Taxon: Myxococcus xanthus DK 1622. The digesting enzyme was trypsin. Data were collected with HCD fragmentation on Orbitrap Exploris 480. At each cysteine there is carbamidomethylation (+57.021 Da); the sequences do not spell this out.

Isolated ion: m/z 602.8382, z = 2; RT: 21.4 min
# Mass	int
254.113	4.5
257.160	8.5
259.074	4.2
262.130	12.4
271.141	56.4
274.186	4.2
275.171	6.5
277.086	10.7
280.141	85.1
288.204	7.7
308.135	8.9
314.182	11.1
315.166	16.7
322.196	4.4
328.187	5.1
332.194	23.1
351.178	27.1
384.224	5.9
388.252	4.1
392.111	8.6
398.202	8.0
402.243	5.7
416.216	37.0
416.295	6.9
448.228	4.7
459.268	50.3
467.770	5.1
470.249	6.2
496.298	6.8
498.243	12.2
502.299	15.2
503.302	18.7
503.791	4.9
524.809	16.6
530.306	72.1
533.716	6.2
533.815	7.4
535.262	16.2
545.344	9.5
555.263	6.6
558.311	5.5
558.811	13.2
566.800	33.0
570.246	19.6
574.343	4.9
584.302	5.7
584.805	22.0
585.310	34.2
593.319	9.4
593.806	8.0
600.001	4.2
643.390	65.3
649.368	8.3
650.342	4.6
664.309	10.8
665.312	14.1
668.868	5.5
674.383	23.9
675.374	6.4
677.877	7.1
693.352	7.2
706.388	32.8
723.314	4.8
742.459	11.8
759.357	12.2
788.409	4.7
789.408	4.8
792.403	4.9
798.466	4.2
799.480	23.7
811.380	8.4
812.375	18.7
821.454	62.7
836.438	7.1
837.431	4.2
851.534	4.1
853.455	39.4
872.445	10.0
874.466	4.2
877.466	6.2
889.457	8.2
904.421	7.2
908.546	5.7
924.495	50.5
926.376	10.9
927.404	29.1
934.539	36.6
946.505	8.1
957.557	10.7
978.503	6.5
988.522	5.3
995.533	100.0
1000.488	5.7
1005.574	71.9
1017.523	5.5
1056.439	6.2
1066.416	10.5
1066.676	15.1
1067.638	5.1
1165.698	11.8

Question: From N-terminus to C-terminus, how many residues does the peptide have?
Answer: Peptide length = 10 residues.

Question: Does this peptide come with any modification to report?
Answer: No modification to report.

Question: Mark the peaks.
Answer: 416.295 y3; 545.344 y4; 674.383 y5; 821.454 y6; 934.539 y7; 467.770 y7(2+); 1005.574 y8; 271.141 b3; 384.224 b4; 558.311 y9-H2O(2+); 558.811 y9-NH3(2+); 254.113 b3-NH3

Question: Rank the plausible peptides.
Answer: AQALFEELRK (prob. 99%)
Looks chimeric with: AHAAFGFGLQGK [z=2] - 280.141 b3; 332.194 y3; 351.178 b4; 498.243 b5; 502.299 y5; 649.368 y6; 706.388 y7; 759.357 b8; 853.455 y8; 872.445 b9; 924.495 y9; 995.533 y10